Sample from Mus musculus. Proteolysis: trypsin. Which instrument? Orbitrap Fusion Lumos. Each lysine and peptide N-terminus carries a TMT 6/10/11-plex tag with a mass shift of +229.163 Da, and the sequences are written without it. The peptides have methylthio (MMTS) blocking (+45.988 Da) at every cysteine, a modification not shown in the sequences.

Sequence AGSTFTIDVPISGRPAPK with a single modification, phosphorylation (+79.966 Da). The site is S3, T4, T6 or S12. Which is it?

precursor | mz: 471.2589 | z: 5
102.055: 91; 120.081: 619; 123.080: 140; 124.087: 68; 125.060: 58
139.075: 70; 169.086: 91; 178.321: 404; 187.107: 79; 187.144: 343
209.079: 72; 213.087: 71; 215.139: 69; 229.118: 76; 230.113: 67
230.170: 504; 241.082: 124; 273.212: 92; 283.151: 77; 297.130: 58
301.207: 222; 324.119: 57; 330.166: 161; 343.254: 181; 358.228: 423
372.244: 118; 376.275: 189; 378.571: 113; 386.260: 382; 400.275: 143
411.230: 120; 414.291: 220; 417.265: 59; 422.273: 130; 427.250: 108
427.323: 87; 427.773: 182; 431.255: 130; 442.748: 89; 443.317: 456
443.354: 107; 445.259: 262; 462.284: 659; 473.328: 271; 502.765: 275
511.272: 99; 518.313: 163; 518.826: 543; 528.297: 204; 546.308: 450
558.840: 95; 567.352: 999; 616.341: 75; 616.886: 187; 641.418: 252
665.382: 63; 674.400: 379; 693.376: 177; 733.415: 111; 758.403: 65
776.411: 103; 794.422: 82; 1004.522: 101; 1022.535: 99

y9+++ at 411.230, y7++ at 511.272 and b8 at 1022.535 can be explained by S12 but not by T6. What is seen for y9+++ at 411.230, b4 at 546.308 and b5 at 693.376 fits S12 and does not fit T4. Supporting ion data: b3 at 445.259, b4 at 546.308 and b5 at 693.376. Fit: S12, not S3. With the modification at S12, the peptide reads AGSTFTIDVPIS[Phospho]GRPAPK.

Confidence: 99%
Annotated peaks: 120.08 [F immonium]; 187.14 [internal-TI-CO]; 215.14 [internal-TI]; 229.12 [internal-ID]; 230.17 [intact tag]; 273.21 [a1]; 301.21 [b1]; 330.17 [internal-TID]; 358.23 [b2]; 376.28 [y1]; 411.23 [y9+++]; 417.27 [a3]; 427.25 [b3-H2O]; 427.77 [y6++]; 445.26 [b3]; 462.28 [y7-H3PO4++]; 473.33 [y2]; 511.27 [y7++]; 518.31 [a4]; 518.83 [y8-H3PO4++]; 528.30 [b4-H2O]; 546.31 [b4]; 567.35 [y9-H3PO4++]; 616.34 [y9++]; 616.89 [y10-H3PO4++]; 641.42 [y4]; 665.38 [a5]; 674.40 [y11-H3PO4++]; 693.38 [b5]; 776.41 [b6-H2O]; 794.42 [b6]; 1004.52 [b8-H2O]; 1022.54 [b8]